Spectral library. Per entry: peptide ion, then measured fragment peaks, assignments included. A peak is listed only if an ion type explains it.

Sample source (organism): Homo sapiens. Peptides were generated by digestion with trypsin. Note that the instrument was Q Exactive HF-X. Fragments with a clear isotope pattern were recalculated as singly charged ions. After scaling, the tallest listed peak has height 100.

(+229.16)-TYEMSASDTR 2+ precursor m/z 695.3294
[112.087,3] [Imm-R-NH3]; [136.076,1] [Imm-Y]; [158.092,7] [y1-NH3+]; [159.076,1] [int(SA)]; [175.119,17] [y1+];
[230.170,21] [cleaved tag]; [258.156,2] [y2-H2O+]; [259.140,8] [y2-NH3+]; [276.167,100] [y2+]; [293.113,1] [int(YE)];
[303.222,5] [a1+]; [331.217,10] [b1+]; [374.167,1] [y3-NH3+]; [466.286,2] [a2+]; [494.280,4] [b2+];
[595.329,4] [a3+]; [623.324,16] [b3+]; [636.295,1] [y6+]; [726.369,1] [a4+]; [754.365,9] [b4+];
[767.335,4] [y7+]; [813.399,1] [a5+]; [823.386,6] [b5-H2O+]; [841.396,9] [b5+]; [884.437,1] [a6+];
[894.422,1] [b6-H2O+]; [896.379,3] [y8+]; [912.432,4] [b6+]; [999.464,4] [b7+]; [1059.440,4] [y9+];
[1096.479,3] [b8-H2O+]; [1114.492,23] [b8+]; [1389.651,47] [prec+]
Confidence: 99%

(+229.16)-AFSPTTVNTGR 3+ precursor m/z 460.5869
[112.087,12] [Imm-R-NH3]; [120.081,11] [Imm-F]; [158.093,27] [y1-NH3+]; [175.119,68] [y1+]; [215.114,13] [y2-NH3+];
[230.170,100] [cleaved tag]; [232.141,20] [y2+]; [273.212,18] [a1+]; [301.207,48] [b1+]; [333.189,9] [y3+];
[420.281,12] [a2+]; [430.205,12] [y4-NH3+]; [447.231,38] [y4+]; [448.276,47] [b2+]; [507.313,14] [a3+];
[517.298,15] [b3-H2O+]; [535.309,62] [b3+]; [546.300,19] [y5+]; [647.348,14] [y6+]; [715.398,8] [b5-H2O+]
Confidence: 99%

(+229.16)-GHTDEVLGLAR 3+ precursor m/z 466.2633
[102.055,6] [Imm-E]; [110.071,27] [Imm-H]; [112.087,4] [Imm-R-NH3]; [143.118,4] [int(LG-CO)]; [158.092,11] [y1-NH3+];
[171.113,7] [int(LG)]; [175.119,36] [y1+]; [212.629,20] [b2++]; [217.082,9] [int(TD)]; [229.130,17] [y2-NH3+];
[230.170,23] [cleaved tag]; [242.150,4] [int(GLA)]; [245.077,6] [int(DE)]; [246.157,4] [y2+]; [270.180,3] [int(VLG)];
[284.197,5] [int(LGL)]; [287.191,9] [b1+]; [342.213,4] [y3-NH3+]; [346.125,3] [int(TDE)]; [359.240,4] [y3+];
[396.255,14] [a2+]; [399.236,5] [y4-NH3+]; [416.262,50] [y4+]; [424.251,32] [b2+]; [507.288,14] [b3-H2O+];
[512.319,4] [y5-NH3+]; [525.299,15] [b3+]; [529.346,48] [y5+]; [622.315,31] [b4-H2O+]; [628.414,14] [y6+];
[640.326,100] [b4+]; [739.447,4] [y7-H2O+]; [741.373,23] [a5+]; [751.358,17] [b5-H2O+]; [757.457,10] [y7+];
[769.368,56] [b5+]; [868.437,4] [b6+]; [872.483,5] [y8+]
Confidence: 99%